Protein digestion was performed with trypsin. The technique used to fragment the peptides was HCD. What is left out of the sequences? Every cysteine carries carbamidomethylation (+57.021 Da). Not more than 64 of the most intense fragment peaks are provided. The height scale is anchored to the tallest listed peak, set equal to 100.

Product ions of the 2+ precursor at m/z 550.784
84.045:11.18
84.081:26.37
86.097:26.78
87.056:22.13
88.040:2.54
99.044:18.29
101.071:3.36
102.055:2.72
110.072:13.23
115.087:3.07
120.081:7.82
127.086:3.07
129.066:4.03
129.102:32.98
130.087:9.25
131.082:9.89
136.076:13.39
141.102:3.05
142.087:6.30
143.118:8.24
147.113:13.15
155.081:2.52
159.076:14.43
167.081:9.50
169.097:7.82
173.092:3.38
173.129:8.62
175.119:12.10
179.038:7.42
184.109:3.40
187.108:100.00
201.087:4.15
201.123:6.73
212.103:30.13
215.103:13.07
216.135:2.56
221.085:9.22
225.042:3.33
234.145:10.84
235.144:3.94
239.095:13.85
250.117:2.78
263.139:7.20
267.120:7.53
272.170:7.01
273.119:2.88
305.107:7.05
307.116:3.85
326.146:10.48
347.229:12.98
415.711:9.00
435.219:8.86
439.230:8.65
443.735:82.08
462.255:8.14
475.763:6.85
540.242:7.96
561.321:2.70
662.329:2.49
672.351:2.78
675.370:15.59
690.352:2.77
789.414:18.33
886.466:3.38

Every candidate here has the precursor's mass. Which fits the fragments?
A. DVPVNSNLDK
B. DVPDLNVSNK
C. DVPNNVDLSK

C; DVPNNVDLSK. b and y ions matched in the spectrum: 6 for A, 5 for B and 11 for C.

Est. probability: 0.99
Identified fragments: 147.113 y1+; 234.145 y2+; 347.229 y3+; 462.255 y4+; 561.321 y5+; 675.370 y6+; 789.414 y7+; 886.466 y8+; 443.735 y8++; 215.103 b2+; 540.242 b5+; 129.102 y1-H2O+; 130.087 y1-NH3+; 216.135 y2-H2O+; 435.219 y8-NH3++; 88.040 a1+; 187.108 a2+; 173.129 int. LS-CO; 184.109 int. PN-CO; 201.123 int. LS; 212.103 int. PN; 326.146 int. PNN; 84.081 imm. K-NH3; 86.097 imm. L/I; 87.056 imm. N